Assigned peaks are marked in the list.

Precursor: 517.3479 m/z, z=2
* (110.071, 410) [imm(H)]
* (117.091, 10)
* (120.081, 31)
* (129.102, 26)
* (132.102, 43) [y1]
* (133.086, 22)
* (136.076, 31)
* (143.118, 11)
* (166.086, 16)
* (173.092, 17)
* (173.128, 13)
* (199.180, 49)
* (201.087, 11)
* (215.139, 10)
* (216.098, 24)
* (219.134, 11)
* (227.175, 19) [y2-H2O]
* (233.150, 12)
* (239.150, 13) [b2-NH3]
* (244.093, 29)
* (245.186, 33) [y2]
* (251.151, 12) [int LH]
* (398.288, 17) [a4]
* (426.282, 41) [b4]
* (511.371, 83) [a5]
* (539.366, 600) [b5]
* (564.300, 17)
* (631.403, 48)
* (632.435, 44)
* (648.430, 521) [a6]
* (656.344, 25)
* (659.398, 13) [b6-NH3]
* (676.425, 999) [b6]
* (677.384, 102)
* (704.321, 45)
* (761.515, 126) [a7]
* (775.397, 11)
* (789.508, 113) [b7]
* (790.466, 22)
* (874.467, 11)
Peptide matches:
1) VRAVLHLLL [99%]
Calculated monoisotopic mass: 1032.6808 Da; Precursor mass error: +0.4 ppm; Explained intensity: 82%; Cleavages seen: 5 of 8; From protein: Cytochrome b-245 light chain (CYBA, P13498); Species: Homo sapiens; Precursor neutral mass: 1032.681 Da; Stretches of unproven order: V1-V4

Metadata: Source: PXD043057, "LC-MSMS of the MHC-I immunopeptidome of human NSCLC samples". The analysed material came from Homo sapiens. Sample conditions: material: lung tumor tissue; clinical group: non-small cell lung carcinoma; extract: MHC class I immunoprecipitation (W6/32), eluted peptides. The spectra come from peptides that were not subjected to protease digestion. The mass spectrometer was orbitrap.